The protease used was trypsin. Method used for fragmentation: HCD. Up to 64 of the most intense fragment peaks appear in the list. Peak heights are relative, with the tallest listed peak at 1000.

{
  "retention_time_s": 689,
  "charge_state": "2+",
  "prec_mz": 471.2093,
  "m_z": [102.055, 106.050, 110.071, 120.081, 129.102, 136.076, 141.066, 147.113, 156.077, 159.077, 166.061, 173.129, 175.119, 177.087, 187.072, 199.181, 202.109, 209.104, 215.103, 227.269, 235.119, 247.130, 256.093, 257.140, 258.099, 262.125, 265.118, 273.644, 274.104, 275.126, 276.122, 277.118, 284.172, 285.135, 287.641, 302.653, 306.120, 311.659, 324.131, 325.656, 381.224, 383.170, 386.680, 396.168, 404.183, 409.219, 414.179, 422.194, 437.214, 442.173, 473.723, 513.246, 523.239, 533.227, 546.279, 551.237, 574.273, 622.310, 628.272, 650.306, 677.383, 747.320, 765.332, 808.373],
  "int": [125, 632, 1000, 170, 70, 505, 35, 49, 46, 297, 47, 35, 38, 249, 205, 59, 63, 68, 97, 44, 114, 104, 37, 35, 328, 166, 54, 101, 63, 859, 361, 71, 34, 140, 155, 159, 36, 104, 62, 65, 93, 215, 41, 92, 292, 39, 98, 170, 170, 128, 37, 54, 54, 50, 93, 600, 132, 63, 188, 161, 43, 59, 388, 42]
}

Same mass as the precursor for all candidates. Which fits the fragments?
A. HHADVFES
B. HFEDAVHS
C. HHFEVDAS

C.

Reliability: almost certain, 99%
Annotation: y1 106.05 | y2 177.09 | b2 275.13 | b3 422.19 | b4 551.24 | b4²⁺ 276.12 | b5 650.31 | b5²⁺ 325.66 | b6 765.33 | b6²⁺ 383.17 | y2-H2O 159.08 | y3-H2O 274.10 | b3-H2O 404.18 | b4-H2O 533.23 | b6-H2O 747.32 | a2 247.13 | a4 523.24 | a5 622.31 | int(DA) 187.07 | int(VD) 215.10 | int(HF-CO) 257.14 | int(FE) 277.12 | int(HF) 285.14 | int(HFE-H2O) 396.17 | int(HFE) 414.18 | int(HFEV) 513.25 | E immonium 102.06 | H immonium 110.07 | F immonium 120.08